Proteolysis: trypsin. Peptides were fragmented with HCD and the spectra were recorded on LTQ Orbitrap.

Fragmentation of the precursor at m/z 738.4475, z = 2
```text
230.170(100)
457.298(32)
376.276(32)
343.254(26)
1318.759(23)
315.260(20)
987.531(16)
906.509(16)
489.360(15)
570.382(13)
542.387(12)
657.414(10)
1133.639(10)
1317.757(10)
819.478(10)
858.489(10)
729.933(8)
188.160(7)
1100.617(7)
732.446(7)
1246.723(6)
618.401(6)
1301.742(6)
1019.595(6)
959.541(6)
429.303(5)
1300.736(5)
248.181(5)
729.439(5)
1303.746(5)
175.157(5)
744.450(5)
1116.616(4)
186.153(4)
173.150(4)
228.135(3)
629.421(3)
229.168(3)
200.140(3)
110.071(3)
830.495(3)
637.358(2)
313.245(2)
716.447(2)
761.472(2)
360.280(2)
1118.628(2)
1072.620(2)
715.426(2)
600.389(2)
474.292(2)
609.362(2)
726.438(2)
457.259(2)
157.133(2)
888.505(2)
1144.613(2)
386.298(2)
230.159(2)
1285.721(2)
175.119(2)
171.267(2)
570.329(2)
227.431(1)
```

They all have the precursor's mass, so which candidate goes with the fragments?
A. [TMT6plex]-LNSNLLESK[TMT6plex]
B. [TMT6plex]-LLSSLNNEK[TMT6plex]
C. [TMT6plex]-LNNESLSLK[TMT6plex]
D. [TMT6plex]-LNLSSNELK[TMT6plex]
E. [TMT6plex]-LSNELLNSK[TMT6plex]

Chosen: D ([TMT6plex]-LNLSSNELK[TMT6plex]). Match counts for b and y ions: 6 for A, 4 for B, 8 for C, 16 for D and 4 for E.

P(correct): 0.99
Peak labels:
200.14  internal NL-28
228.14  internal NL
230.17  cleaved tag
315.26  a1
343.25  b1
376.28  y1
429.30  a2
457.30  b2
489.36  y2
542.39  a3
570.38  b3
600.39  y3-18
618.40  y3
629.42  a4
657.41  b4
715.43  y4-17
716.45  a5
726.44  b5-18
729.44  parent-18^2
729.93  parent-17^2
732.45  y4
744.45  b5
819.48  y5
830.50  a6
858.49  b6
888.51  y6-18
906.51  y6
959.54  a7
987.53  b7
1019.60  y7
1072.62  a8
1100.62  b8
1116.62  y8-17
1133.64  y8